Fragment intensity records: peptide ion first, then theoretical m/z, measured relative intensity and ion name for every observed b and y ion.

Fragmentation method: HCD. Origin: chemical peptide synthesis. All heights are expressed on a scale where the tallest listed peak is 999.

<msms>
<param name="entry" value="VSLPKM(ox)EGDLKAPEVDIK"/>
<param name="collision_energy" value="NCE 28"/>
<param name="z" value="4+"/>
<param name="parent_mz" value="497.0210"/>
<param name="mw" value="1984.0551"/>
<mz>147.113 187.108 260.197 350.697 375.224 386.216 450.263 474.292 506.806 530.280 562.631 564.319 592.830 600.326 603.335 629.336 643.345 657.351 700.388 730.869 756.392 771.425 794.916 843.443 899.520</mz>
<intensity>120 190 430 100 30 50 50 40 310 40 999 20 40 430 20 819 20 40 250 70 30 190 50 150 10</intensity>
<assignment>"y1" "b2" "y2" "y6++" "y3" "y7++" "y8++" "y4" "y9++" "y14+++" "y15+++" "y10++" "y11++" "y16+++" "y5" "y17+++" "b12++" "y12++" "y6" "y13++" "b14++" "y7" "y14++" "y15++" "y8"</assignment>
</msms>

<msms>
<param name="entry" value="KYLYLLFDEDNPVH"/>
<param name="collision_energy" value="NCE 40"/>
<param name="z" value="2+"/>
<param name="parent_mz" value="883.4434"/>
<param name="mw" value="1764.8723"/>
<mz>156.077 255.145 292.166 352.198 405.250 466.241 568.313 581.268 681.397 710.310 794.481 825.337 941.549 972.406 1056.576 1085.490 1198.574 1300.646</mz>
<intensity>999 70 80 300 110 70 80 30 90 20 70 20 10 50 20 30 20 20</intensity>
<assignment>"y1" "y2" "b2" "y3" "b3" "y4" "b4" "y5" "b5" "y6" "b6" "y7" "b7" "y8" "b8" "y9" "y10" "b10"</assignment>
</msms>

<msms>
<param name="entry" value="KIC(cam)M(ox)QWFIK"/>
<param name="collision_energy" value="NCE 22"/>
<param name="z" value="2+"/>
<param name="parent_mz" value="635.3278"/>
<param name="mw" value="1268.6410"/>
<mz>147.113 242.186 260.197 402.217 407.265 432.199 505.733 514.738 562.275 571.280 677.311 721.403 863.390 868.439 1010.459 1028.469 1123.543 1141.553</mz>
<intensity>892 384 707 61 354 246 277 277 123 461 108 123 369 184 984 922 999 845</intensity>
<assignment>"y1" "b2" "y2" "b3" "y3" "b6++" "b7++" "y7++" "b8++" "y8++" "b5" "y5" "b6" "y6" "b7" "y7" "b8" "y8"</assignment>
</msms>

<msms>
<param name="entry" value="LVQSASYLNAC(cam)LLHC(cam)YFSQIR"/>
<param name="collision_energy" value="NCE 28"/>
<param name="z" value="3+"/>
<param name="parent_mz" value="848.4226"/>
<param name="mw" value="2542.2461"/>
<mz>175.119 213.160 341.218 428.250 749.383 784.379 813.425 841.401 897.943 973.456 979.474 1022.990 1058.509 1102.025 1110.515 1166.054</mz>
<intensity>250 410 210 50 90 200 80 470 519 260 450 999 539 829 220 440</intensity>
<assignment>"y1" "b2" "b3" "b4" "b7" "y12++" "y6" "y13++" "y14++" "y7" "y15++" "y16++" "y17++" "y18++" "y8" "y19++"</assignment>
</msms>

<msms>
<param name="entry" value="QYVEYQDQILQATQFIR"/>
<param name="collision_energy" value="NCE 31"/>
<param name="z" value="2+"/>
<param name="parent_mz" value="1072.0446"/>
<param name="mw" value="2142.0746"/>
<mz>175.119 288.203 292.129 391.198 435.271 520.240 563.330 664.378 683.304 735.415 811.362 863.473 926.389 976.557 1089.641 1167.532 1217.700 1280.616 1332.727 1460.786 1623.849 1752.891 1851.960</mz>
<intensity>250 140 559 410 230 240 220 400 110 659 40 749 80 999 370 90 360 40 509 370 270 180 50</intensity>
<assignment>"y1" "y2" "b2" "b3" "y3" "b4" "y4" "y5" "b5" "y6" "b6" "y7" "b7" "y8" "y9" "b9" "y10" "b10" "y11" "y12" "y13" "y14" "y15"</assignment>
</msms>

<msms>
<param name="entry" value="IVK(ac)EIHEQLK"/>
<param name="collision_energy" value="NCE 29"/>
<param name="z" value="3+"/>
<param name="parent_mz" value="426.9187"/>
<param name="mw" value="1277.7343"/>
<mz>147.113 213.160 260.197 327.682 383.265 384.224 388.255 448.745 512.308 517.298 533.798 583.332 654.357 767.441 896.484 1019.552 1066.589</mz>
<intensity>340 80 150 70 30 60 50 20 30 140 999 490 220 210 240 20 30</intensity>
<assignment>"y1" "b2" "y2" "y5++" "b3" "y6++" "y3" "y7++" "b4" "y4" "y8++" "y9++" "y5" "y6" "y7" "b8" "y8"</assignment>
</msms>

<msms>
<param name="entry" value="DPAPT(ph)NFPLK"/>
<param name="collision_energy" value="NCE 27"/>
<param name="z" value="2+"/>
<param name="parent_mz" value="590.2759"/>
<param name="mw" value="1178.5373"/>
<mz>147.113 213.087 260.197 284.124 357.250 381.177 448.717 484.236 504.318 532.762 618.361 676.234 823.302 896.428 967.465 1033.439</mz>
<intensity>140 759 50 929 310 30 529 320 70 350 100 20 90 999 310 30</intensity>
<assignment>"y1" "b2" "y2" "b3" "y3" "b4" "y7++" "y8++" "y4" "y9++" "y5" "b6" "b7" "y7" "y8" "b9"</assignment>
</msms>

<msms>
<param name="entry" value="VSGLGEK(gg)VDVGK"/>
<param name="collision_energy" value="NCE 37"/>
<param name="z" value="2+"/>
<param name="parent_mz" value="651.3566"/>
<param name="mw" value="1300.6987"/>
<mz>147.113 187.108 204.134 244.129 303.203 418.230 444.743 473.254 517.298 529.796 558.306 759.436 785.415 888.479 945.500 999.511 1058.584 1115.605 1202.638</mz>
<intensity>140 330 649 230 440 529 50 120 370 100 50 360 100 210 999 40 80 200 120</intensity>
<assignment>"y1" "b2" "y2" "b3" "y3" "y4" "y7++" "y8++" "y5" "y9++" "y10++" "y6" "b7" "y7" "y8" "b9" "y9" "y10" "y11"</assignment>
</msms>

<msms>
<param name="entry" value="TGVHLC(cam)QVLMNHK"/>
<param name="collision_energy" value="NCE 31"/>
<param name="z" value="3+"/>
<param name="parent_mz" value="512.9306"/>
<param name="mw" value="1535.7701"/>
<mz>147.113 159.076 258.145 265.131 284.172 321.673 334.663 371.207 395.204 398.215 398.692 448.226 508.288 515.252 529.255 571.794 627.310 640.324 642.339 668.318 689.858 718.368 741.408 796.377 869.466 895.445 1008.530 1029.497 1142.581</mz>
<intensity>90 90 20 40 200 160 50 30 100 200 250 60 150 50 619 50 10 220 999 240 50 100 230 569 90 250 30 40 30</intensity>
<assignment>"y1" "b2" "b3" "y4++" "y2" "y5++" "b6++" "y6++" "b4" "y3" "b7++" "b8++" "b5" "y8++" "y4" "y9++" "b11++" "y10++" "y5" "b6" "y11++" "y12++" "y6" "b7" "y7" "b8" "b9" "y8" "y9"</assignment>
</msms>

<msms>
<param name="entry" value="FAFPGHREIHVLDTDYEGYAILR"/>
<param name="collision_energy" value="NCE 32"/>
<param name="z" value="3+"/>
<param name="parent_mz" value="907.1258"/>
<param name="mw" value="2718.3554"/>
<mz>175.119 219.113 288.203 366.181 463.234 471.733 472.324 528.275 596.804 646.338 692.409 702.880 760.394 821.452 832.918 868.431 889.460 942.458 984.515 1014.484 1055.542 1099.542 1100.561 1129.072 1177.598 1192.601 1200.589 1251.132 1286.651 1315.616 1428.701 1527.769</mz>
<intensity>172 482 69 121 52 52 52 52 999 465 465 138 258 258 121 258 69 138 517 86 310 310 190 69 740 155 551 121 86 620 534 190</intensity>
<assignment>"y1" "b2" "y2" "b3" "b4" "b8++" "y4" "b9++" "b10++" "b11++" "y6" "b12++" "b13++" "y7" "y14++" "b15++" "y15++" "b8" "y8" "b17++" "b9" "y9" "y18++" "y19++" "y20++" "b10" "y10" "y21++" "y22++" "y11" "y12" "y13"</assignment>
</msms>

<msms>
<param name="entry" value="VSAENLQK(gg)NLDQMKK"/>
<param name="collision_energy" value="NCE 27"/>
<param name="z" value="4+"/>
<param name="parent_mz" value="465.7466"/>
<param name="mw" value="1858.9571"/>
<mz>147.113 187.108 258.145 267.657 275.208 381.713 387.187 406.248 416.224 438.734 453.919 491.933 501.230 534.307 534.947 558.626 559.803 587.637 606.323 614.314 623.832 649.334 680.374 737.396 762.418 801.917 837.436 876.461</mz>
<intensity>210 270 30 40 110 50 40 90 30 110 50 20 140 200 80 340 539 480 70 70 340 350 450 959 160 999 150 200</intensity>
<assignment>"y1" "b2" "b3" "y4++" "y2" "y6++" "b4" "y3" "y9+++" "y7++" "y10+++" "y11+++" "b5" "y4" "y12+++" "y13+++" "y8++" "y14+++" "b10++" "b6" "y9++" "y5" "y10++" "y11++" "y6" "y12++" "y13++" "y7"</assignment>
</msms>

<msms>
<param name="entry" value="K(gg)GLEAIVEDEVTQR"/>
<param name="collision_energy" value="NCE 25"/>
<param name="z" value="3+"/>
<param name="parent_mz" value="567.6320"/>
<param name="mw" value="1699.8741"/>
<mz>175.119 252.150 303.178 316.672 363.711 374.185 404.225 413.251 438.707 477.766 488.241 503.294 535.280 542.293 599.801 613.330 632.336 699.859 726.414 747.363 825.483 876.406 954.525 975.474 1069.552 1198.595</mz>
<intensity>40 10 90 10 60 30 410 110 50 60 120 310 60 30 40 340 190 20 999 539 340 539 70 160 40 70</intensity>
<assignment>"y1" "y4++" "y2" "y5++" "b6++" "y6++" "y3" "b3" "y7++" "b8++" "y8++" "y4" "b9++" "b4" "b10++" "b5" "y5" "b12++" "b6" "y6" "b7" "y7" "b8" "y8" "b9" "b10"</assignment>
</msms>

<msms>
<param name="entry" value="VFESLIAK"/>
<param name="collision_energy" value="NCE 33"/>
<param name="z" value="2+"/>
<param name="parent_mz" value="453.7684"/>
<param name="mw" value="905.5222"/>
<mz>147.113 218.150 247.144 330.700 331.234 444.318 531.350 660.393 689.387 807.461</mz>
<intensity>250 390 200 60 270 80 360 999 110 679</intensity>
<assignment>"y1" "y2" "b2" "y6++" "y3" "y4" "y5" "y6" "b6" "y7"</assignment>
</msms>

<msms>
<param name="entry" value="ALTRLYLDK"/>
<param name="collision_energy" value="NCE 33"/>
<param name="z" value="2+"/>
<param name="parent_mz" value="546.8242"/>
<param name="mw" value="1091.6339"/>
<mz>147.113 185.128 262.140 278.184 286.176 359.716 375.224 442.277 454.764 511.306 555.361 651.371 718.425 807.472 831.509 908.520 946.536 1021.604</mz>
<intensity>999 200 929 10 10 40 220 170 90 170 170 50 529 40 579 280 969 20</intensity>
<assignment>"y1" "b2" "y2" "b5++" "b3" "b6++" "y3" "b4" "y7++" "y8++" "b5" "y5" "b6" "y6" "b7" "y7" "b8" "y8"</assignment>
</msms>